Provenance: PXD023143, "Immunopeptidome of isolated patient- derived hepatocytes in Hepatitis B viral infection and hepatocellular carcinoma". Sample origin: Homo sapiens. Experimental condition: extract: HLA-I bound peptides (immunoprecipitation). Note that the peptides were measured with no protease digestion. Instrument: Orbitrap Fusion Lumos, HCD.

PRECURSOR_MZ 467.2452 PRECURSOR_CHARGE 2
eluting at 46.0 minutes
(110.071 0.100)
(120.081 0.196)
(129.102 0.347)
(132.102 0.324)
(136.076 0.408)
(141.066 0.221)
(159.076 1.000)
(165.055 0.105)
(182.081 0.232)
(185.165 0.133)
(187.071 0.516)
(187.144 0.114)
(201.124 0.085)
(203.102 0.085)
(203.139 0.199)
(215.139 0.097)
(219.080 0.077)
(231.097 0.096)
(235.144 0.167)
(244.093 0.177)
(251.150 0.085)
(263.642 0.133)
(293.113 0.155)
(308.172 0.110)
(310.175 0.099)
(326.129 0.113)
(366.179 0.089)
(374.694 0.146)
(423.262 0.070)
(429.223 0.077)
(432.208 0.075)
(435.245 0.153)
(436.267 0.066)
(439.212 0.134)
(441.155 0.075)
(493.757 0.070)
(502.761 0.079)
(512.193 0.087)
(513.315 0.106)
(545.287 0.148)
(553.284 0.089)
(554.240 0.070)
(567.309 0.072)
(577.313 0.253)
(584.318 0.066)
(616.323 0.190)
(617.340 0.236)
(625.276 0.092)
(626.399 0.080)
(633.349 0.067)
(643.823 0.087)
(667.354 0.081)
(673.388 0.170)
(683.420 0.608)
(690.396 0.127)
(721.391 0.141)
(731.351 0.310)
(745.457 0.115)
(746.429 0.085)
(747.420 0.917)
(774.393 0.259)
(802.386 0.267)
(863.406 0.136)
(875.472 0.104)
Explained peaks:
ion	m/z
y1	132.102
a2	159.076
b2	187.071
y2	203.139
b3	244.093
b7 2+	366.179
p-CH4SO 2+	435.245
y5-CH4SO	513.315
y5	577.313
b6	584.318
y6-CH4SO	626.399
b7-CH4SO	667.354
y7-CH4SO	683.420
y6	690.396
b7	731.351
y7	747.420
a8	774.393
b8	802.386
Possible peptides: {"DAGIRAM[Oxidation]AL": "99%"}
Formula: C38H68N12O13S
Calculated mass: 932.4750 Da
Precursor error: +1.0 ppm
Share of listed intensity explained: 49%
Bonds covered: 6 of 8
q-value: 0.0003
Organism: Homo sapiens
Observed mass: 932.476 Da
Order taken from the database: D1-A2, R5-A6